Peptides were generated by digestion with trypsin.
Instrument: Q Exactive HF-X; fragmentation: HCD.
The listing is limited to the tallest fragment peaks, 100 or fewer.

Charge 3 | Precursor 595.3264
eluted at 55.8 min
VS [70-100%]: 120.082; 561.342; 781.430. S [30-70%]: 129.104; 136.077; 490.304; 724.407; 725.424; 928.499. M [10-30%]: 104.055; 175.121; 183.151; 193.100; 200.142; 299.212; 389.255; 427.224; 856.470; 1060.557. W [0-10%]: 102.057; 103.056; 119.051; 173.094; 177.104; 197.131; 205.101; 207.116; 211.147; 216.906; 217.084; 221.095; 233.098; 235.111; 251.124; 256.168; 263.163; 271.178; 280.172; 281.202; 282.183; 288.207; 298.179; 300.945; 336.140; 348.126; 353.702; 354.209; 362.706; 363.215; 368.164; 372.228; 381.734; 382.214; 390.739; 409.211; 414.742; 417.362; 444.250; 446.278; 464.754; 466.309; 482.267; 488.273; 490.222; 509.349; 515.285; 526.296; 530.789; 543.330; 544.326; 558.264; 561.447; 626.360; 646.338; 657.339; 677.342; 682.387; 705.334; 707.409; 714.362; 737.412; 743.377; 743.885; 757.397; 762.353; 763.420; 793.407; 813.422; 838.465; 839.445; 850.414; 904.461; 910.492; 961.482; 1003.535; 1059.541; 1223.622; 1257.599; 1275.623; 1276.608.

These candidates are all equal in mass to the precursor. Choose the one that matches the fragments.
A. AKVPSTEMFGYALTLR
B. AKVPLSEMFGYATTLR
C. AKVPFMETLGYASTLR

Option B.

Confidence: 99%
Peak assignments: 781.430 -> y7 | 561.342 -> y5 | 120.082 -> imm. F | 490.304 -> y4 | 136.077 -> imm. Y | 928.499 -> y8 | 725.424 -> b7 | 724.407 -> y6 | 104.055 -> imm. M | 856.470 -> b8 | 200.142 -> b2 | 183.151 -> internal-PL-CO | 389.255 -> y3 | 193.100 -> internal-GY-CO | 299.212 -> b3 | 1060.557 -> b10 | 175.121 -> y1 | 427.224 -> internal-PLSE | 543.330 -> y5-H2O | 558.264 -> internal-PLSEM | 221.095 -> internal-GY | 211.147 -> internal-PL | 1059.541 -> y9 | 763.420 -> y7-H2O | 1275.623 -> y11 | 288.207 -> y2 | 707.409 -> b7-H2O | 838.465 -> b8-H2O | 281.202 -> b3-H2O | 298.179 -> internal-PLS | 217.084 -> internal-SE | 207.116 -> internal-YA-CO | 509.349 -> b5 | 354.209 -> b7-H2O++ | 205.101 -> internal-FG | 705.334 -> internal-PLSEMF | 1003.535 -> b9 | 353.702 -> y6-H2O++ | 235.111 -> internal-YA | 368.164 -> internal-FGY | 348.126 -> internal-SEM | 271.178 -> y2-NH3 | 910.492 -> y8-H2O | 102.057 -> imm. E | 177.104 -> internal-FG-CO | 464.754 -> y8++ | 743.885 -> y13++ M+1 | 363.215 -> b7++ | 372.228 -> y3-NH3 | 282.183 -> b3-NH3 | 173.094 -> internal-AT | 382.214 -> y7-H2O++ | 743.377 -> y13++ | 362.706 -> y6++ | 839.445 -> b8-NH3 | 530.789 -> b10++ | 1223.622 -> b11 | 197.131 -> internal-VP | 336.140 -> internal-MFG | 1257.599 -> y11-H2O